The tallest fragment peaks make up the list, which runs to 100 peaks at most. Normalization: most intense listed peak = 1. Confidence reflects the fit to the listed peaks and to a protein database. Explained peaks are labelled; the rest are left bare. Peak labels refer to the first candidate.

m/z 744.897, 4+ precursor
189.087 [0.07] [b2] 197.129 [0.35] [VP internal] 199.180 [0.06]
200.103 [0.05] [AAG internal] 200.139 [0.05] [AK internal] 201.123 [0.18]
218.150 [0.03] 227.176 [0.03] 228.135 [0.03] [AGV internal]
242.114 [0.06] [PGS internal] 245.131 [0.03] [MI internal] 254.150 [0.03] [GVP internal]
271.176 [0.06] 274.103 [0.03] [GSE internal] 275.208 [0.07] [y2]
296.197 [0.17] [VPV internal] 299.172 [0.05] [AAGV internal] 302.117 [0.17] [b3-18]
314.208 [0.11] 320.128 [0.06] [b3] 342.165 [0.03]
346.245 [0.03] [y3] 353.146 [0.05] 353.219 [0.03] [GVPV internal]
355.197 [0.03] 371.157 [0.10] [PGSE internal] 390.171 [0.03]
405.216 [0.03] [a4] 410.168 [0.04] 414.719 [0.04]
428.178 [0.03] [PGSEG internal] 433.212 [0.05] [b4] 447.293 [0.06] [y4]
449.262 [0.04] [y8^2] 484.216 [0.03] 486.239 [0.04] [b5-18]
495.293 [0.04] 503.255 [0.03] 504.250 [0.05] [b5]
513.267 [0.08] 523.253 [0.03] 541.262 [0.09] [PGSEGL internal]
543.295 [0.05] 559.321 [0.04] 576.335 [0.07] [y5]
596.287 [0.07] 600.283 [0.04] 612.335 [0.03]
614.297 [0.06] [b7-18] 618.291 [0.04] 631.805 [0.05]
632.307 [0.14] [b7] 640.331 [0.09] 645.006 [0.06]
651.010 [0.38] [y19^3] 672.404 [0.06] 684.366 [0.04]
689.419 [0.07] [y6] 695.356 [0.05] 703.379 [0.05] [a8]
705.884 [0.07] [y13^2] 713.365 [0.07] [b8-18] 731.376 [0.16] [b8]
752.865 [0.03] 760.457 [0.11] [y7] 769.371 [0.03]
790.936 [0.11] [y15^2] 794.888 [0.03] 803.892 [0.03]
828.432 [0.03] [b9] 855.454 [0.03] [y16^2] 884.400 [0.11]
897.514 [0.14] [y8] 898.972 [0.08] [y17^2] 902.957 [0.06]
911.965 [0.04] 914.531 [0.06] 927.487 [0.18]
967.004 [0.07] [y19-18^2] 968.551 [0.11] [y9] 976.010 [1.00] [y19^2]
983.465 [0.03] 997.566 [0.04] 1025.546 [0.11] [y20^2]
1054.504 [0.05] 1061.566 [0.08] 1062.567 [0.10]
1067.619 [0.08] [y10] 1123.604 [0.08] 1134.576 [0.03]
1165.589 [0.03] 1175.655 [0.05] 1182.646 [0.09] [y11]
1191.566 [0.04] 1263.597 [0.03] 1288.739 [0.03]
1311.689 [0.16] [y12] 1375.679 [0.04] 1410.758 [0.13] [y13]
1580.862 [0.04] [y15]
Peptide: STMIAAGVPVVPGSEGLVEDVAHAIETAKK (0.99)
PTMs: none
Chemical formula: C130H218N34O43S
Calculated monoisotopic mass: 2975.5638 Da
Matched intensity: 66%
Protein: Biotin carboxylase (accC, Q8KG13)
Location: 121-150
Measured neutral mass: 2975.559 Da
Order taken from the database: S1-T2, A6-G7, P12-G13, G16-L17
Apparently also in the isolation window: TVLIM[Oxidation]ELINNIAK, charge 2, m/z 744.43; its peaks: 201.123 = b2 | 218.150 = y2 | 314.208 = b3 | 559.321 = y5 | 672.404 = y6 | 914.531 = y8 | 1061.566 = y9

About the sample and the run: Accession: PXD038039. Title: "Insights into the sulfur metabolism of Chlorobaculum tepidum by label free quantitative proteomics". The sample originates from Chlorobaculum tepidum TLS. Sample details: material: whole cell lysate; time: 20 hours post incubation. Protease: trypsin. Peptides were fragmented with HCD.